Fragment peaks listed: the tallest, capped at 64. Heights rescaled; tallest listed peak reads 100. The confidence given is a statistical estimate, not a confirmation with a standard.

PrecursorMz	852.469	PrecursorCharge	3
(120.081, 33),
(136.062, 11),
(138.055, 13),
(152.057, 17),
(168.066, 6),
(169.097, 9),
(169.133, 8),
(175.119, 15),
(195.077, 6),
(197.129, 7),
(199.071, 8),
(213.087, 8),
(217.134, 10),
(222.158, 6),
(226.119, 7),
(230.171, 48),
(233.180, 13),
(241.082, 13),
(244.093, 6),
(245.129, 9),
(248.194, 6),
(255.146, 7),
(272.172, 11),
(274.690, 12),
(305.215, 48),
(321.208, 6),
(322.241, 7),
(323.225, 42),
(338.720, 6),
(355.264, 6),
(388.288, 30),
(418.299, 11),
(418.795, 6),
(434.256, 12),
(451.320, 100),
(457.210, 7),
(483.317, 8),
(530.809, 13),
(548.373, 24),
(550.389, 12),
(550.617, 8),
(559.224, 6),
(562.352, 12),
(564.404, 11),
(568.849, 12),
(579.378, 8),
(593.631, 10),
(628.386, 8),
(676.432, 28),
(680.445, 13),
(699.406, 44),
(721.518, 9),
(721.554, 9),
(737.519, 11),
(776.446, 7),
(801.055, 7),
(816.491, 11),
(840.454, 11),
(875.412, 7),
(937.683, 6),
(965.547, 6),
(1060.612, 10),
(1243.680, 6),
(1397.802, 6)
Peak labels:
- 120.08: imm. F
- 305.22: intact tag
- 338.72: y3++
- 418.80: b2++
- 451.32: y1
- 483.32: b3++
- 530.81: y7-H3PO4++
- 562.35: y2-NH3
- 568.85: b5++
- 579.38: y2
- 676.43: y3
- 699.41: b7++
- 737.52: b1
- 816.49: y5-H3PO4
- 1060.61: y7-H3PO4
- 1397.80: b7
Sequence: (+304.21)-K(+304.21)VEGNFNPFAS(+79.97)PQK(+304.21) (almost certain, 99%)
Mods: a TMTpro tag on the N-terminus, a TMTpro tag on K1, phosphorylation on S11 and a TMTpro tag on K14
Formula: C95[13C]21H183N22[15N]6O33P
Calculated monoisotopic mass: 2554.3767 Da
Share of listed intensity explained: 40%
Cleavages seen: 8 of 13
Protein match: Protein ILRUN (Ilrun, Q3TT38)
Residues: 205-218
Species: Mus musculus
Neutral mass: 2554.385 Da
Order not fixed by the main ion series: G4-N5, F6-N7, P8-S11

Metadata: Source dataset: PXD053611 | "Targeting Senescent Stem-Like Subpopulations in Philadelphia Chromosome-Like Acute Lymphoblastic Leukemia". organism=Mus musculus. Sample conditions: run type: fraction series; material: leukemia cells from xenograft; health: CRLF2-rearranged Ph-like B-cell acute lymphoblastic leukemia; treatment: ruxolitinib in vivo; extract: TiO2 phosphopeptide enrichment; mixed channels: ruxolitinib 0, 3, 7, 28, 56 days in two xenograft models; fraction: 12. Digestion protease: trypsin. Acquisition: HCD on Q Exactive HF.